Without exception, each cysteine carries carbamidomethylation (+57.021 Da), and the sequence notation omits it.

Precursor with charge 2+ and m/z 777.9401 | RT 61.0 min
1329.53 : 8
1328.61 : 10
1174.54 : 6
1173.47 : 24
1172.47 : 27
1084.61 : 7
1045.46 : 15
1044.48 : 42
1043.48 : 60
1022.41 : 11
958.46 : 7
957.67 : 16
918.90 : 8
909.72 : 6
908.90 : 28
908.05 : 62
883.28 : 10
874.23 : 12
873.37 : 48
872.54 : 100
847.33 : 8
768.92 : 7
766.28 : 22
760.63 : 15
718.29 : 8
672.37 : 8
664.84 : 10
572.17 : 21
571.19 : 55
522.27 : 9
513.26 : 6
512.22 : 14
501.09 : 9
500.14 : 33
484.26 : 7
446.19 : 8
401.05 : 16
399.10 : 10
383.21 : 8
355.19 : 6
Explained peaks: 718.29: y8, 847.33: y9, 1043.48: y11, 522.27: y11++, 1172.47: y12, 1328.61: y14, 664.84: y14++, 383.21: b4, 512.22: b5, 355.19: a4, 484.26: a5, 768.92: prec-H2O++, 513.26: b5 13C, 1044.48: y11 13C, 1173.47: y12 13C, 1329.53: y14 13C
What it could be:
- LIGVEPVESAVLSGGK | leaning

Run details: Digest: trypsin. Which fragmentation method? CID. Fragment masses are of low resolution, good to about 0.5 m/z.